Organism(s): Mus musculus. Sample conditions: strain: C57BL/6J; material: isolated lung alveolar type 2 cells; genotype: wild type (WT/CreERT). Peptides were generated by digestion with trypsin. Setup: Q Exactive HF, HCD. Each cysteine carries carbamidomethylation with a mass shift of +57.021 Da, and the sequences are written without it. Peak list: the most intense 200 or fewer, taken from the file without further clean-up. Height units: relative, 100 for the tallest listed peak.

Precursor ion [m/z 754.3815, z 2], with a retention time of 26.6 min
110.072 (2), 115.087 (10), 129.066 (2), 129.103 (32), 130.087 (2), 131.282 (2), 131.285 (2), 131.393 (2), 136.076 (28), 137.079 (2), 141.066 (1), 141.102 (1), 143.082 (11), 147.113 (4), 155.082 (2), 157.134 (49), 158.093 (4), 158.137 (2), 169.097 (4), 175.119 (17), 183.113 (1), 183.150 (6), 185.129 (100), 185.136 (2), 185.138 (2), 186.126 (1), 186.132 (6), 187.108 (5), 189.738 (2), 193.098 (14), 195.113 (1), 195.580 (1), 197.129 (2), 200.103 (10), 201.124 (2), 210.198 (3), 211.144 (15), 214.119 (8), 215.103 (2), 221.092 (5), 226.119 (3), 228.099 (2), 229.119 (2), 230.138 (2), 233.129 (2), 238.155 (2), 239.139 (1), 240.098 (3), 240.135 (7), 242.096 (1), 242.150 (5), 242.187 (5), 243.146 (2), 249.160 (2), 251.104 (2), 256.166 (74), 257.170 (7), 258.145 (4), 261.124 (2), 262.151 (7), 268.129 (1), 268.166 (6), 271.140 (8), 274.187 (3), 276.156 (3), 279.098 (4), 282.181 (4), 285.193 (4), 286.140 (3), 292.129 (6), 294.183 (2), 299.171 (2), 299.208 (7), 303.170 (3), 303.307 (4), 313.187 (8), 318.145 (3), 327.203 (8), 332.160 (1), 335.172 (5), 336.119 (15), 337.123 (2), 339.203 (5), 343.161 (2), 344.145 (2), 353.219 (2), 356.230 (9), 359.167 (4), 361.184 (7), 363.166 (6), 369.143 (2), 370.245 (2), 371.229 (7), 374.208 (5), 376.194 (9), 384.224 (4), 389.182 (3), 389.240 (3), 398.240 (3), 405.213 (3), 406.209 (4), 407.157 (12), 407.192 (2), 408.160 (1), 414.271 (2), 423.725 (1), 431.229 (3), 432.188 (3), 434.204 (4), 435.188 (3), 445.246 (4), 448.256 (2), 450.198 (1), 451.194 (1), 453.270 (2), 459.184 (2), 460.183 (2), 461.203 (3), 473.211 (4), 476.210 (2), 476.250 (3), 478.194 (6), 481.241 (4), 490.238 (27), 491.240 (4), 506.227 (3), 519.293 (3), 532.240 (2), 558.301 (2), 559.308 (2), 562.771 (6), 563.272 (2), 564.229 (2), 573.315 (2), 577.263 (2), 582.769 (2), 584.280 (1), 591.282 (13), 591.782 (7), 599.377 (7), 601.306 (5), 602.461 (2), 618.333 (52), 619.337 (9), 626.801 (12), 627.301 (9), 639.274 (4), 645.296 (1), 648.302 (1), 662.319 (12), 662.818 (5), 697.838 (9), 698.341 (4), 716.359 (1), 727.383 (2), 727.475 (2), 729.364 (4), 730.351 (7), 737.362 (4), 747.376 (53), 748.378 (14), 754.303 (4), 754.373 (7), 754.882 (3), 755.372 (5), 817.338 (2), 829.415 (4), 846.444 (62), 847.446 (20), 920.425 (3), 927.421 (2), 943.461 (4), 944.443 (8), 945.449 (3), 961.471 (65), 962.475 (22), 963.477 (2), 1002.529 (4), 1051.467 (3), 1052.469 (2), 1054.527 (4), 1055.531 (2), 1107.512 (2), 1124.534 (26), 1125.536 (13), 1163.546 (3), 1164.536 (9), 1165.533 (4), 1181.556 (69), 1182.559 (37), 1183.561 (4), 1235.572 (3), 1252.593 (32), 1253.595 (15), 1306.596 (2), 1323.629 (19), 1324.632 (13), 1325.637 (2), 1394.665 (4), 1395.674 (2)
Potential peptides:
1) LAAAGYDVEKNNSR, probability 0.99
Modified residues: none
Precursor error: +3.8 ppm
Explained intensity: 77%
Bonds covered: 13 of 13
Precursor neutral mass: 1506.748 Da
Termini: one end was not made by the enzyme
Residues whose order the peaks leave open: none
Labelled peaks: 115.087 internal-AA-CO, 129.066 internal-AG, 136.076 Y immonium, 137.079 Y immonium M+1, 143.082 internal-AA, 157.134 a2, 158.093 y1-NH3, 158.137 a2 M+1, 175.119 y1, 185.129 b2, 187.108 internal-DV-CO, 193.098 internal-GY-CO, 200.103 internal-AAG, 201.124 internal-VE-CO, 214.119 internal-AAA, 215.103 internal-DV, 221.092 internal-GY, 229.119 internal-VE, 238.155 b3-H2O, 240.135 internal-EK-H2O, 243.146 internal-KN, 251.104 internal-YD-CO, 256.166 b3, 257.170 b3 M+1, 258.145 internal-EK, 262.151 y2, 271.140 internal-AAAG, 279.098 internal-YD, 292.129 internal-AGY, 299.208 a4, 327.203 b4, 336.119 internal-GYD, 337.123 internal-GYD M+1, 344.145 internal-DVE, 356.230 a5, 359.167 y3-NH3, 363.166 internal-AAGY, 376.194 y3, 384.224 b5, 407.157 internal-AGYD, 408.160 internal-AGYD M+1, 423.725 y7 2+, 435.188 internal-GYDV, 473.211 y4-NH3, 481.241 y8 2+, 490.238 y4, 491.240 y4 M+1, 562.771 y9 2+, 563.272 y9 2+ M+1, 582.769 y10-NH3 2+, 591.282 y10 2+, 591.782 y10 2+ M+1, 601.306 y5-NH3, 618.333 y5, 619.337 y5 M+1, 626.801 y11 2+, 627.301 y11 2+ M+1, 662.319 b7, 697.838 y13 2+, 698.341 y13 2+ M+1, 729.364 y6-H2O, 730.351 y6-NH3, 747.376 y6, 748.378 y6 M+1, 829.415 y7-NH3, 846.444 y7, 847.446 y7 M+1, 943.461 y8-H2O, 944.443 y8-NH3, 945.449 y8-NH3 M+1, 961.471 y8, 962.475 y8 M+1, 963.477 y8 M+2, 1107.512 y9-NH3, 1124.534 y9, 1125.536 y9 M+1, 1163.546 y10-H2O, 1164.536 y10-NH3, 1165.533 y10-NH3 M+1, 1181.556 y10, 1182.559 y10 M+1, 1183.561 y10 M+2, 1235.572 y11-NH3, 1252.593 y11, 1253.595 y11 M+1, 1306.596 y12-NH3, 1323.629 y12, 1324.632 y12 M+1, 1325.637 y12 M+2, 1394.665 y13, 1395.674 y13 M+1